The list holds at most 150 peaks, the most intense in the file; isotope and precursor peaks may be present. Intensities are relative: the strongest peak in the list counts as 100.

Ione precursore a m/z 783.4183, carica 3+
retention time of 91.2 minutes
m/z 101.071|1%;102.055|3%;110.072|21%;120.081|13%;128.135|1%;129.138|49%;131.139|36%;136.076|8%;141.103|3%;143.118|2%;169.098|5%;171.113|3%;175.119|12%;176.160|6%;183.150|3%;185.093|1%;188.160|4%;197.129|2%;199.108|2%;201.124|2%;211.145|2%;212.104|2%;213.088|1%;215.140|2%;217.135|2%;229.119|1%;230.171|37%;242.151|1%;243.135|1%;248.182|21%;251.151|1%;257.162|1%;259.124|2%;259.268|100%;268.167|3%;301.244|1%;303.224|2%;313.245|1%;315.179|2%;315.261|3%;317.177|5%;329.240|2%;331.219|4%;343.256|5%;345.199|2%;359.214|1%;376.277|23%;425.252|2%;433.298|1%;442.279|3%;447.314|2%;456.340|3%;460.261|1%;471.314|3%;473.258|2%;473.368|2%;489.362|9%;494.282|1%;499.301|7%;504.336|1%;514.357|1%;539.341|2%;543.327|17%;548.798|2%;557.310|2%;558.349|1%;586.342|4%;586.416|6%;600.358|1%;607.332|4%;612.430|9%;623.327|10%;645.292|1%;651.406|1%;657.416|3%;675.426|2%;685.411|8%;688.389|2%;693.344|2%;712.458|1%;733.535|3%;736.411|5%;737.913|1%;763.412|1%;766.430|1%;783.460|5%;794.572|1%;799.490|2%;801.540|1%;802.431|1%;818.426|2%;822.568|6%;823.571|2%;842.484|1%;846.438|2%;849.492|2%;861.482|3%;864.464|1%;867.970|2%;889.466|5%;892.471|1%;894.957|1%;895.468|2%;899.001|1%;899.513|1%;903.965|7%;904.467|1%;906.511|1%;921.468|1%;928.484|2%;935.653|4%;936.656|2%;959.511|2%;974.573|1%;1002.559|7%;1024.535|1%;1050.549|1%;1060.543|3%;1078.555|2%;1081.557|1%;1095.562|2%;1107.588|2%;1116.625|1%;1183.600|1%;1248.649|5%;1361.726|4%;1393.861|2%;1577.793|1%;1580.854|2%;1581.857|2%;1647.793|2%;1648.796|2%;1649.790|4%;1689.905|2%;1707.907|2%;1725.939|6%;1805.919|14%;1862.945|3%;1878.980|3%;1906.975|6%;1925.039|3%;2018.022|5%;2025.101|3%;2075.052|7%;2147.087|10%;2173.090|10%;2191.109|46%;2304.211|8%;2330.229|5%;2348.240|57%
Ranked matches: no confident match

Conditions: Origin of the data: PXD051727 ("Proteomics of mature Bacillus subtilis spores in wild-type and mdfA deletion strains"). Sample origin: Bacillus subtilis PY79. The sample: strain: PY79; material: mature spores; extract: high pH reversed-phase peptide fraction; fraction: 5. Digestion: trypsin. These spectra were measured on Orbitrap Fusion.